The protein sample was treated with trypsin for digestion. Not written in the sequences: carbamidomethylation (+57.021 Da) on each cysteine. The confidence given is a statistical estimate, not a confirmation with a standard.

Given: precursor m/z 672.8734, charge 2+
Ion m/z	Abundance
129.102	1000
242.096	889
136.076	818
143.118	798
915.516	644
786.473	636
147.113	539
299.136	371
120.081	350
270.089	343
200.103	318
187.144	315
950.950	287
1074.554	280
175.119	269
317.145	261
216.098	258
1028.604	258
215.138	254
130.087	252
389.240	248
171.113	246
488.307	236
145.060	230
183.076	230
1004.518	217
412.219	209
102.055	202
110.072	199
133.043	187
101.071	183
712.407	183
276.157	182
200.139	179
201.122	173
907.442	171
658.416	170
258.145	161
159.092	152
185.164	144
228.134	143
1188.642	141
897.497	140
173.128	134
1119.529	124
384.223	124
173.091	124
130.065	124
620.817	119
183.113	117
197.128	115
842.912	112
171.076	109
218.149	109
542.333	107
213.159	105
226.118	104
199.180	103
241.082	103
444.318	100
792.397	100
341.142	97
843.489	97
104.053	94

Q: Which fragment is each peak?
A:
y1 +K 147.113
y2 +E 276.157
y3 +I 389.240
y4 +V 488.307
y6 +GI 658.416
y8 +GA 786.473
y9 +E 915.516
y10 +L 1028.604
b2 +SG 145.060
b3 +A 216.098
b4 +T 317.145
y1-H2O 129.102
y1-NH3 130.087
y2-H2O 258.145
y9-H2O 897.497
b4-H2O 299.136
b5-H2O 412.219
imm E 102.055

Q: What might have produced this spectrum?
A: SGATLEGAGIVIEK
Confidence in the match: almost certain

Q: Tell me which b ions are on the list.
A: b2, b3 and b4.

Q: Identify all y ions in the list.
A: y1, y2, y3, y4, y6, y8, y9 and y10.

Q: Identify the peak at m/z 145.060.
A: The peak at m/z 145.060 comes from b2, that is, the first 2 residues (SG), charge 1+.

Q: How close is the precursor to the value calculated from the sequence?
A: The theoretical value, m/z 672.8721, yields a relative error of +1.9 ppm.